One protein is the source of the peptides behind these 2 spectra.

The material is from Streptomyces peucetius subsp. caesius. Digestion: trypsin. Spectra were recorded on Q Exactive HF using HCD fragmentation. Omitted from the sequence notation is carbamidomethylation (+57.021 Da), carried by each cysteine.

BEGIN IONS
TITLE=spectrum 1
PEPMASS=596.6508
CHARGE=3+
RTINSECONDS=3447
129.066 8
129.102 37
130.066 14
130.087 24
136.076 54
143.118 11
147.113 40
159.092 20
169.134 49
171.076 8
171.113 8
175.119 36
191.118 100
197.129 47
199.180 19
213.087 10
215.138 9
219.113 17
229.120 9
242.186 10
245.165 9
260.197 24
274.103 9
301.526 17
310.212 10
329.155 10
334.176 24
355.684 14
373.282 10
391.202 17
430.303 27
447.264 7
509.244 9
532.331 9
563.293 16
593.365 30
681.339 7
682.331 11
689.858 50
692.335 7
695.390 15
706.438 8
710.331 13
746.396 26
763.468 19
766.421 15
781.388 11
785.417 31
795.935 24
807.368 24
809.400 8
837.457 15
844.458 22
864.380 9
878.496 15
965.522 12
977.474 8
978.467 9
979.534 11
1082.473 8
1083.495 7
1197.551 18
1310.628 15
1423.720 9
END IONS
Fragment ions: 147.113 y1 +K, 260.197 y2 +I, 373.282 y3 +L, 430.303 y4 +G, 593.365 y5 +Y, 706.438 y6 +L, 763.468 y7 +G, 878.496 y8 +D, 979.534 y9 +T, 785.417 y14^2, 219.113 b2 +AF, 710.331 b6, 809.400 b7 +V, 1082.473 b10 +TDG, 129.102 y1-H2O, 130.087 y1-NH3, 242.186 y2-H2O, 191.118 a2, 682.331 a6, 274.103 int TDG, 329.155 int GDR, 334.176 int GLY, 136.076 immonium Y
Candidate: AFGDRYVTDGLYGLIK
Posterior probability: 0.99
Next best: n/a

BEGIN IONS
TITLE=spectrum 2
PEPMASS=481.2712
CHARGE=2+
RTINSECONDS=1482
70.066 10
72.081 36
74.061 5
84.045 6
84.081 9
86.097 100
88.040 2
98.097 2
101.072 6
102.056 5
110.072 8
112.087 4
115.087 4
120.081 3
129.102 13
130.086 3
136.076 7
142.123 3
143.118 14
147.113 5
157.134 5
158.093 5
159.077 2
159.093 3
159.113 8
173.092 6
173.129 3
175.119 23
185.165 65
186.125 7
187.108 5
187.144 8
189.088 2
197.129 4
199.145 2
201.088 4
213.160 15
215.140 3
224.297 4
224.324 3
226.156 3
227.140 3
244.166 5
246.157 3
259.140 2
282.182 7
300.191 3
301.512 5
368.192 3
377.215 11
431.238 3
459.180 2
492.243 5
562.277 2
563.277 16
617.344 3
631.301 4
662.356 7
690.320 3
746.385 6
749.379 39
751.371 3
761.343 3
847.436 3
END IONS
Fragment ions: 175.119 y1 +R, 377.215 y3 +TT, 492.243 y4 +D, 563.277 y5 +A, 662.356 y6 +V, 749.379 y7 +S, 213.160 b2 +IV, 300.191 b3 +S, 158.093 y1-NH3, 259.140 y2-NH3, 282.182 b3-H2O, 185.165 a2, 159.113 int VS-CO, 187.108 int VS, 72.081 immonium V, 74.061 immonium T, 86.097 immonium L/I, 88.040 immonium D, 112.087 immonium R-NH3
Candidate: IVSVADTTR
Posterior probability: 0.99
Next best: n/a

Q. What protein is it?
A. TIR-like protein FxsC (OGH68_07455, A0ABY6I3B6).

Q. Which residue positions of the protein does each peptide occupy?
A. AFGDRYVTDGLYGLIK (151-166), IVSVADTTR (185-193).

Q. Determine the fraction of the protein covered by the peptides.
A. 25 of the 445 residues, or 6%.